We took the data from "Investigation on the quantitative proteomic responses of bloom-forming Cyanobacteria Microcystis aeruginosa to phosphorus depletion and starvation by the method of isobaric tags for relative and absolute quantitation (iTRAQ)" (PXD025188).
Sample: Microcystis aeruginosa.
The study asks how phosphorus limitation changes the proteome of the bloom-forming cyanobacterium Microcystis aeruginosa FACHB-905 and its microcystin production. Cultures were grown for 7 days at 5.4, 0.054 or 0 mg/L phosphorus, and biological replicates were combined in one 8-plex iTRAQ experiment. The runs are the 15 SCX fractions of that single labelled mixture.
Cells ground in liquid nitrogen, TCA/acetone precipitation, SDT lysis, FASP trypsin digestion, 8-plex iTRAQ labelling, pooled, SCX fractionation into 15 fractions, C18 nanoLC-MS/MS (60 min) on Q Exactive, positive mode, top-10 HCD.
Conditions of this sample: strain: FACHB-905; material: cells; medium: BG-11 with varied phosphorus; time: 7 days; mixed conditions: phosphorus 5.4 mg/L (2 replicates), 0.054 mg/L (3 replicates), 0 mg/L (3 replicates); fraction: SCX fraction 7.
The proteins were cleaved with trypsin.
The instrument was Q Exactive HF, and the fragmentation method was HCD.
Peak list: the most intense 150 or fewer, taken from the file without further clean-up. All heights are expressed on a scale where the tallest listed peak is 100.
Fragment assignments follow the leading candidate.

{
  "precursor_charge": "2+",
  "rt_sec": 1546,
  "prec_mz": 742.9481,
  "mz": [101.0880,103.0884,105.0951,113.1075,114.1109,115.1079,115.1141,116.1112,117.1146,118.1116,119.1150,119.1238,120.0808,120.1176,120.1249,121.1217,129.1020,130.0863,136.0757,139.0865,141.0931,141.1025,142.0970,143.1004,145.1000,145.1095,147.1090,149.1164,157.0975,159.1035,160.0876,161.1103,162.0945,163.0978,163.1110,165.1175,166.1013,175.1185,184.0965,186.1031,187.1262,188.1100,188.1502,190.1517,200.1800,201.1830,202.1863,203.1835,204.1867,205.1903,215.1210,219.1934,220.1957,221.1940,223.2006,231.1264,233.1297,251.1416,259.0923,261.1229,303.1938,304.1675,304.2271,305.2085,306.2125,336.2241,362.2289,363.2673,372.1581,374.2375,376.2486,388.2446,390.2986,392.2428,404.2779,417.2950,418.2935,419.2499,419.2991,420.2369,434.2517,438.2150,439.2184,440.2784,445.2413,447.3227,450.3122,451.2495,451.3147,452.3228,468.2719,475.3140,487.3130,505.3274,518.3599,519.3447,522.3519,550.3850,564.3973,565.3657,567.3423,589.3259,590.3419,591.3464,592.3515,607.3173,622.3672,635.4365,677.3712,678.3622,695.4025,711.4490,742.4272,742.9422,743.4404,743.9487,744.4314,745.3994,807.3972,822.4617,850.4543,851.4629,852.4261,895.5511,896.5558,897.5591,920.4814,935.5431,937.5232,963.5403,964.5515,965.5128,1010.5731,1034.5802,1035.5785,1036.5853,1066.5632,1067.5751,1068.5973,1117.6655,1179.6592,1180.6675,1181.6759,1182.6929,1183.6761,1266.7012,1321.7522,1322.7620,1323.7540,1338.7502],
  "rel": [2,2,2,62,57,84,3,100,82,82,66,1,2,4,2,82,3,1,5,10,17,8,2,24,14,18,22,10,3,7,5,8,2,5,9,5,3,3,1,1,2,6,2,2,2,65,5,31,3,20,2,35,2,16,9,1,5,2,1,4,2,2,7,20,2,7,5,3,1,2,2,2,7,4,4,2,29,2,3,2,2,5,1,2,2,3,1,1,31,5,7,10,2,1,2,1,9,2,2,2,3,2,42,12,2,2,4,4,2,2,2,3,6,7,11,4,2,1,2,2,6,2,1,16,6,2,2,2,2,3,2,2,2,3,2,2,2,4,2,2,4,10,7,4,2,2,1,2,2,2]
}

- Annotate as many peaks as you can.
  451.3147 y_1+ +K(itraq8) | 522.3519 y_2+ +A | 635.4365 y_3+ +L | 895.5511 y_5+ +PY | 1010.5731 y_6+ +D | 418.2935 b_1+ +(itraq8)-L | 475.3140 b_2+ +G | 590.3419 b_3+ +D | 850.4543 b_5+ +PY | 963.5403 b_6+ +L | 1034.5802 b_7+ +A | 505.3274 y_2-NH3+ | 390.2986 a_1+ | 447.3227 a_2+ | 822.4617 a_5+ | 935.5431 a_6+ | 742.9422 p++ | 445.2413 int. PYLA | 136.0757 immonium Y | 305.2085 cleaved tag | 113.1075 reporter | 114.1109 reporter | 115.1079 reporter | 115.1141 reporter | 116.1112 reporter | 117.1146 reporter | 118.1116 reporter | 119.1150 reporter | 120.1176 reporter | 121.1217 reporter | 306.2125 cleaved tag isotope | 419.2991 b_1+ isotope | 591.3464 b_3+ isotope | 592.3515 b_3+ 2nd isotope | 743.4404 p++ isotope | 743.9487 p++ 2nd isotope | 851.4629 b_5+ isotope | 896.5558 y_5+ isotope | 897.5591 y_5+ 2nd isotope | 964.5515 b_6+ isotope | 1035.5785 b_7+ isotope | 1036.5853 b_7+ 2nd isotope

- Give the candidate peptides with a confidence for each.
    (itraq8)-LGDPYLAK(itraq8) (98%)

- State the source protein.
  Putative proteasome-type protease (MAE_33890, B0JMC6), residues 213 to 220.

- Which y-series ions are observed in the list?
  y1, y2, y3, y5 and y6.